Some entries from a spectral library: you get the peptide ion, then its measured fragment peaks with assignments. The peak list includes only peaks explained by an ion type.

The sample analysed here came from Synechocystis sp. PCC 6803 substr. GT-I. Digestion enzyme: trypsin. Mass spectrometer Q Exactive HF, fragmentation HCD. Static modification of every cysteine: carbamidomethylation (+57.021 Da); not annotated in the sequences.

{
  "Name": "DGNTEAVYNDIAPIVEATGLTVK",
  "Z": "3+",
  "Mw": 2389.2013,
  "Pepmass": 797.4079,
  "peak_list": [[183.149, 62, "int. PI-CO"], [185.165, 12, "int. IV-CO"], [211.144, 38, "int. PI"], [213.160, 13, "int. IV"], [310.213, 11, "int. PIV"], [393.140, 22, "int. YND"], [439.255, 10, "int. PIVE"], [499.178, 10, "b5-H2O"], [517.333, 16, "y5"], [564.337, 39, "y11++"], [570.215, 10, "b6-H2O"], [588.228, 12, "b6"], [591.348, 16, "y12-NH3++"], [618.383, 18, "y6"], [669.285, 14, "b7-H2O"], [670.268, 23, "b7-NH3"], [671.414, 11, "y7-H2O"], [687.294, 16, "b7"], [689.421, 19, "y7"], [818.461, 47, "y8"], [850.356, 10, "b8"], [917.532, 71, "y9"], [1030.617, 14, "y10"], [1079.428, 26, "b10"], [1127.667, 100, "y11"], [1198.707, 31, "y12"], [1263.551, 11, "b12"]]
}
Conf.: 99%

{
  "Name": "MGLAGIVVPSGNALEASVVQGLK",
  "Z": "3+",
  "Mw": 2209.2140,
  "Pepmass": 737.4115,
  "peak_list": [[189.069, 8, "b2"], [215.140, 9, "int. LE-CO"], [242.150, 9, "int. GLA"], [243.134, 9, "int. LE"], [270.182, 11, "int. GIV"], [302.153, 18, "b3"], [317.218, 21, "y3"], [341.219, 9, "int. AGIV"], [356.159, 23, "int. PSGN"], [427.194, 33, "int. PSGNA"], [428.252, 9, "y4-NH3"], [430.213, 11, "b5"], [445.277, 21, "y4"], [515.300, 17, "a6"], [540.279, 12, "int. PSGNAL"], [543.295, 21, "b6"], [544.346, 31, "y5"], [614.370, 12, "a7"], [642.363, 31, "b7"], [643.419, 12, "y6"], [713.434, 10, "a8"], [726.895, 8, "y15-NH3++"], [730.446, 53, "y7"], [735.402, 33, "y15++"], [741.433, 40, "b8"], [784.937, 9, "y16++"], [801.483, 84, "y8"], [912.516, 12, "y9-H2O"], [930.526, 100, "y9"], [1043.610, 35, "y10"], [1096.581, 12, "b12"], [1167.621, 29, "b13"], [1469.798, 14, "y15"]]
}
Conf.: 99%

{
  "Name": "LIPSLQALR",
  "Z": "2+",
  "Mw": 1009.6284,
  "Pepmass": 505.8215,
  "peak_list": [[70.066, 79, "Imm-P"], [86.097, 100, "Imm-L/I"], [157.097, 10, "int. PS-CO"], [167.082, 4, "int. PS-H2O"], [175.119, 10, "y1"], [183.149, 14, "int. IP-CO"], [185.092, 16, "int. PS"], [199.181, 57, "a2"], [201.124, 3, "int. SL"], [211.144, 13, "int. IP"], [227.176, 11, "b2"], [280.166, 5, "int. IPS-H2O"], [288.203, 3, "y2"], [298.177, 3, "int. IPS"], [324.228, 5, "b3"], [359.240, 6, "y3"], [383.732, 3, "y7-H2O++"], [392.737, 91, "y7++"], [487.299, 12, "y4"], [600.383, 19, "y5"], [687.415, 30, "y6"], [784.468, 59, "y7"]]
}
Conf.: 99%